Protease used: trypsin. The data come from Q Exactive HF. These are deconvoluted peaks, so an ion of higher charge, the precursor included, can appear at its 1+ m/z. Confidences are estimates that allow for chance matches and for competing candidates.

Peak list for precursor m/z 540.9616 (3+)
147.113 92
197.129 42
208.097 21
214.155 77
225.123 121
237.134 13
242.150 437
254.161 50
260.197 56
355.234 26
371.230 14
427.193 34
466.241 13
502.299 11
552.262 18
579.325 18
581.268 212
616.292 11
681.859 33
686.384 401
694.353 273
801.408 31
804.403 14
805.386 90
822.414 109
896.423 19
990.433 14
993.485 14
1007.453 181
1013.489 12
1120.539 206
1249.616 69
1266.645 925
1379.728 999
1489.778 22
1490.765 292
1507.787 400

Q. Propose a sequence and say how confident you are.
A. IQIPRPDDPSNQIK, confident, 99%

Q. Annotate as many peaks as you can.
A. 147.11 = y1+, 214.16 = a2+, 225.12 = b2-NH3+, 242.15 = b2+, 254.16 = int PR, 260.20 = y2+, 355.23 = b3+, 371.23 = y3-NH3+, 427.19 = int PSNQ, 466.24 = int PRPD, 502.30 = y4+, 581.27 = int PRPDD, 681.86 = y12-NH3++, 686.38 = y6+, 801.41 = y7+, 1013.49 = y9+, 1249.62 = y11-NH3+, 1266.65 = y11+, 1379.73 = y12+, 1489.78 = y13-H2O+, 1490.77 = y13-NH3+, 1507.79 = y13+

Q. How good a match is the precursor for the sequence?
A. m/z calculated: 540.9616. Resulting error: -0.1 ppm.

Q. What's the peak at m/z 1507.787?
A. m/z 1507.787 represents y13+, namely the last 13 residues (QIPRPDDPSNQIK), charge 1+.

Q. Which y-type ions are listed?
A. y1, y2, y4, y6, y7, y9, y11, y12 and y13.

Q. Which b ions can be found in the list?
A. b2 and b3.